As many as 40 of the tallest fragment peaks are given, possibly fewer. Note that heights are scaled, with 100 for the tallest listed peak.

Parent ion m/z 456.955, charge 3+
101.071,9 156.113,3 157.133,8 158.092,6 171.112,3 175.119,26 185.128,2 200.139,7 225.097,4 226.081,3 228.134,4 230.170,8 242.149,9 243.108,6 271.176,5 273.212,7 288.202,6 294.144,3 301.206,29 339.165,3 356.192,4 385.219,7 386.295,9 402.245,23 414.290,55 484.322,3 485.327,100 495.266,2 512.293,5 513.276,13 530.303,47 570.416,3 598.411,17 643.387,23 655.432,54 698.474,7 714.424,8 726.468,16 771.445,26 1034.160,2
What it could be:
  (tmt)-ALALGALQNIR (99%)
PTMs: a TMT 6/10/11-plex tag on the N-terminus
Formula: C58[13C]4H110N17[15N]O16
Theoretical neutral mass: 1367.8452 Da
Share of listed intensity explained: 96%
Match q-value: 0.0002
Protein match: Collagen alpha-1(XII) chain (Col12a1, Q60847)
Location: 2387-2397
Protein's organism: Mus musculus
Neutral mass: 1367.843 Da
Annotation:
| m/z | ion |
|---|---|
| 101.071 | immonium Q |
| 157.133 | internal-LA-28 |
| 158.092 | y(1)-17 |
| 171.112 | internal-LG |
| 175.119 | y(1) |
| 185.128 | internal-LA |
| 200.139 | internal-NI-28 |
| 228.134 | internal-NI |
| 230.170 | whole tag |
| 242.149 | internal-LQ |
| 243.108 | internal-QN |
| 271.176 | y(2)-17 |
| 273.212 | a(1) |
| 288.202 | y(2) |
| 301.206 | b(1) |
| 356.192 | internal-LQN |
| 385.219 | y(3)-17 |
| 386.295 | a(2) |
| 402.245 | y(3) |
| 414.290 | b(2) |
| 485.327 | b(3) |
| 512.293 | y(4)-18 |
| 513.276 | y(4)-17 |
| 530.303 | y(4) |
| 570.416 | a(4) |
| 598.411 | b(4) |
| 643.387 | y(5) |
| 655.432 | b(5) |
| 698.474 | a(6) |
| 714.424 | y(6) |
| 726.468 | b(6) |
| 771.445 | y(7) |

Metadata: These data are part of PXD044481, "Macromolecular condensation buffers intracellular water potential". The sample comes from Mus musculus. Conditions of this sample: material: primary lung fibroblasts; tmt channels: control, hypoosmotic, hyperosmotic, low temperature, high temperature (duplicates) mixed in one run. Proteins were digested with trypsin. Fragmentation by HCD; spectra measured on Q Exactive.